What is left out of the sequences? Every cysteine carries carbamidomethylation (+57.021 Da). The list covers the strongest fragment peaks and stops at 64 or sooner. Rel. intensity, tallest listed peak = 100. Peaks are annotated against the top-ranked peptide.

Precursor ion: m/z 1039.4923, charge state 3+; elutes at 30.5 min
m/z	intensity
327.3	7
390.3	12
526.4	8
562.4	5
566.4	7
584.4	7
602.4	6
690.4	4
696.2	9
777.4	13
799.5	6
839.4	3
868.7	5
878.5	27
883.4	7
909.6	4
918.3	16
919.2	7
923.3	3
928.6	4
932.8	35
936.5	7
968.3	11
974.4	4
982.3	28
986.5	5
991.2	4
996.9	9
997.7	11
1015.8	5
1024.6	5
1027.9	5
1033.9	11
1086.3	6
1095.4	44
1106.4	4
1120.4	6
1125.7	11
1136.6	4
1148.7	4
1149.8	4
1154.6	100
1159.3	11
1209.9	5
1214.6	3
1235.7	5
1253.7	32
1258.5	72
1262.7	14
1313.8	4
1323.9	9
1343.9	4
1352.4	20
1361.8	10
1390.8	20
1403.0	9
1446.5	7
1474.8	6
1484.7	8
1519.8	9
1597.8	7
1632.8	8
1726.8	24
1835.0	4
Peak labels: 390.3: y3; 562.4: y5; 690.4: y6; 777.4: y7; 878.5: y8; 1253.7: y11; 1390.8: y12; 696.2: y12++; 1519.8: y13; 1632.8: y14; 1835.0: y16; 918.3: y16++; 1095.4: y19++; 1159.3: y20++; 1209.9: y21++; 1258.5: y22++; 1323.9: y23++; 1352.4: y24++; 1403.0: y25++; 1446.5: y26++; 996.9: y27+++; 602.4: b7; 928.6: b10; 1484.7: b15; 1597.8: b16; 799.5: b16++; 1726.8: b17; 932.8: b18++; 1024.6: y9-NH3; 1235.7: y11-H2O; 584.4: b7-H2O; 997.7: a11; 982.3: y17++ or b19++; 1154.6: y10 or b12; 1033.9: precursor-H2O+++
Peptide call: AGPSTGMPTKPEQSDLEHVLYTSQGDSQR (confidence 99%)
Theoretical neutral mass: 3115.4517 Da
Precursor error: +1.1 ppm
Explained intensity: 78%
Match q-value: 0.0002
Precursor neutral mass: 3115.455 Da
Residues whose order the peaks leave open: A1-G2, P11-Q13, S14-D15, V19-Y21, G25-D26, S27-R29

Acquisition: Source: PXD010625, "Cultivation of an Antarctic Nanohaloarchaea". Sample details: run type: fraction series; organism: Candidatus Nanohaloarchaeum antarcticus with Halorubrum lacusprofundi (enrichment co-culture); material: cells (whole cell protein extract); extract: SDS-PAGE gel slice, in-gel trypsin digest; fraction: gel slice 52-95 kDa. Peptides were produced with trypsin as the protease. The peptides were measured on Orbitrap Fusion Lumos. Expect fragment mass errors of up to 0.5 m/z.